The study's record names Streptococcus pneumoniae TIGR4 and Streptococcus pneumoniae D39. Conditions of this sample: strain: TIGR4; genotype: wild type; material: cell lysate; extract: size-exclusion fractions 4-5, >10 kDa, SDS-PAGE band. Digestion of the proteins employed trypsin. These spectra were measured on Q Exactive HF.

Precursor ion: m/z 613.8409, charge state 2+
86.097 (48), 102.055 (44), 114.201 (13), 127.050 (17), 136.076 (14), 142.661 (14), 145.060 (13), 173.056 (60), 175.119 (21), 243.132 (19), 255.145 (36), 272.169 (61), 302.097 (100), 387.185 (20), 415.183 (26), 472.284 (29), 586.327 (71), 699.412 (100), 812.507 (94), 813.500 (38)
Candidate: GDEILINSIPR (confidence 99%)
Modifications: none; Monoisotopic mass: 1225.6667 Da; Precursor mass error: +0.5 ppm; Backbone bonds with an ion: 8 of 10; From protein: UPF0210 protein SP_0239 (SP_0239, Q97ST4); Protein's organism: Streptococcus pneumoniae; Precursor neutral mass: 1225.667 Da
Peak labels:
imm(L/I)	86.097
imm(E)	102.055
a2	145.060
b2	173.056
y1	175.119
EI internal	243.132
y2-NH3	255.145
y2	272.169
b3	302.097
a4	387.185
b4	415.183
y4	472.284
y5	586.327
y6	699.412
y7	812.507